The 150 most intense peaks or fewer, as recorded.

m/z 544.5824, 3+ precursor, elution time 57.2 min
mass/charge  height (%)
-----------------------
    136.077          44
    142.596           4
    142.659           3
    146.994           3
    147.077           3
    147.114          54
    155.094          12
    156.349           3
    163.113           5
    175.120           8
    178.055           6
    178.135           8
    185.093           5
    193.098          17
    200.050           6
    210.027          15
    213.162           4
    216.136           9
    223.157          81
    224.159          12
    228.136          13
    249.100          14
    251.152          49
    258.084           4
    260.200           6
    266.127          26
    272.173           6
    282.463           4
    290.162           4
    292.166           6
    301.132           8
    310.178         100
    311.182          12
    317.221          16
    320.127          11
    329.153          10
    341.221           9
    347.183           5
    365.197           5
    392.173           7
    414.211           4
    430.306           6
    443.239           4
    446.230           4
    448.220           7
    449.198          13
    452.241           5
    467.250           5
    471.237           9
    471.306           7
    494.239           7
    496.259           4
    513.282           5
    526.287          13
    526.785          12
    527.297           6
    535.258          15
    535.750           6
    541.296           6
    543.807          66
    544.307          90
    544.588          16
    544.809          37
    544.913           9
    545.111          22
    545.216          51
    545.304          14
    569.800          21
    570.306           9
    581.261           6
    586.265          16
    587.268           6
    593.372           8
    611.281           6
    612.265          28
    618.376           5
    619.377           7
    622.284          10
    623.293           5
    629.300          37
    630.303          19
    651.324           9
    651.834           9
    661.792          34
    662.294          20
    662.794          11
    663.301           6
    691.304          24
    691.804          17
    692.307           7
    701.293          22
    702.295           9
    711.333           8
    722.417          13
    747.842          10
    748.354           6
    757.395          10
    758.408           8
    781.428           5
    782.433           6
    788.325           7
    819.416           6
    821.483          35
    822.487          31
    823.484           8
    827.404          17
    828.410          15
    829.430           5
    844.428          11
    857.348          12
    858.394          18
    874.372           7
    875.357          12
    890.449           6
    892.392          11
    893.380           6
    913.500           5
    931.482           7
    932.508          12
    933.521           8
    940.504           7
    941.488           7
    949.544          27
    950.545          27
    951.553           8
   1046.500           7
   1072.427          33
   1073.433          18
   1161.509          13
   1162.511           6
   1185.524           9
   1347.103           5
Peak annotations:
147.114 → y1
310.178 → y2
629.300 → y5
757.395 → y6
844.428 → y7
1161.509 → y10
581.261 → y10^2+
691.304 → y12^2+
747.842 → y13^2+
251.152 → b2
471.237 → b4
586.265 → b5
701.293 → b6
788.325 → b7
875.357 → b8
661.792 → b12^2+
292.166 → y2-H2O
147.077 → y2-NH3^2+
611.281 → y5-H2O
612.265 → y5-NH3
827.404 → y7-NH3
290.162 → b3-H2O
857.348 → b8-H2O
223.157 → a2
544.588 → parent^3+
216.136 → int. SK
320.127 → int. GFD
448.220 → int. KGFD
136.077 → Imm-Y
224.159 → a2 iso1
311.182 → y2 iso1
587.268 → b5 iso1
630.303 → y5 iso1
662.294 → b12^2+ iso1
662.794 → b12^2+ iso2
663.301 → b12^2+ iso3
691.804 → y12^2+ iso1
692.307 → y12^2+ iso2
702.295 → b6 iso1
828.410 → y7-NH3 iso1
1162.511 → y10 iso1
Peptide: HIGYDDSSKGFDYK
Conf.: almost certain
Close rivals: none
Elemental formula: C73H102N18O25; Calculated mass: 1630.7264 Da; Matched intensity: 42%; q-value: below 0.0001; Source protein: S-adenosylmethionine synthase isoform type-2 (MAT2A, P31153); Protein positions: 89-102; Precursor neutral mass: 1630.725 Da

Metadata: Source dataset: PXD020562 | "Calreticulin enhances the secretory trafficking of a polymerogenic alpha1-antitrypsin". Derived from Homo sapiens. The peptides come from proteins digested with trypsin. Method used for fragmentation: HCD.